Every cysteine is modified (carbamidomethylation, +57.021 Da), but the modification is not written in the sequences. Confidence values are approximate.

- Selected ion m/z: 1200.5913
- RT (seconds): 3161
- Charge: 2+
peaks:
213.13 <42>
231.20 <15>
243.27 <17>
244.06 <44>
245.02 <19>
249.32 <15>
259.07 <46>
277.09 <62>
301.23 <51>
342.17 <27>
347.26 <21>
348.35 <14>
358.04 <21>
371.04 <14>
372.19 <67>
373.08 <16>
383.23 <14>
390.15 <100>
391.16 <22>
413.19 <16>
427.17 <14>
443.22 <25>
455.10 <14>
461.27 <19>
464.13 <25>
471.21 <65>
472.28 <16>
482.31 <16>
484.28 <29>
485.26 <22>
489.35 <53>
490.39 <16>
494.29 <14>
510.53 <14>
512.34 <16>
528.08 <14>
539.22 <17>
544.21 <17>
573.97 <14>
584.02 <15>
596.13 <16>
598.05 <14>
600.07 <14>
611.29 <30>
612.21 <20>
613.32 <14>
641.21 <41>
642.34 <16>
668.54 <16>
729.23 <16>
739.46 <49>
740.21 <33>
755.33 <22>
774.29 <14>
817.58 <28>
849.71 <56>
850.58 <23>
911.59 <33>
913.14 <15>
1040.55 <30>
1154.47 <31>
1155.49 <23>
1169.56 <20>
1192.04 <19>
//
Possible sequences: {"VLEELGLSYEINEGDGAFYGPK": "firm"}
PTMs: none | Formula: C109H162N24O37 | Monoisotopic mass: 2399.1533 Da | Intensity explained: 33%
Peak identities: b2 at 213.13, y2 at 244.06, y3 at 301.23, b3 at 342.17, a4 at 443.22, y4 at 464.13, b4 at 471.21, b4 iso1 at 472.28, y5 at 611.29, b6 at 641.21, b6 iso1 at 642.34, y7 at 739.46, y9 at 911.59, y10 at 1040.55, y11 at 1154.47, y11 iso1 at 1155.49

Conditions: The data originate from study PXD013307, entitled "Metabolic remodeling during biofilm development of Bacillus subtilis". The material is from Bacillus subtilis subsp. subtilis NCIB 3610 = ATCC 6051 = DSM 10. The sample: strain: NCIB 3610; material: pellicle biofilm cells; time: 32 h. Cleaved with trypsin. How were the ions fragmented? By HCD. Fragments were measured at unit resolution, so match them within 0.5 m/z.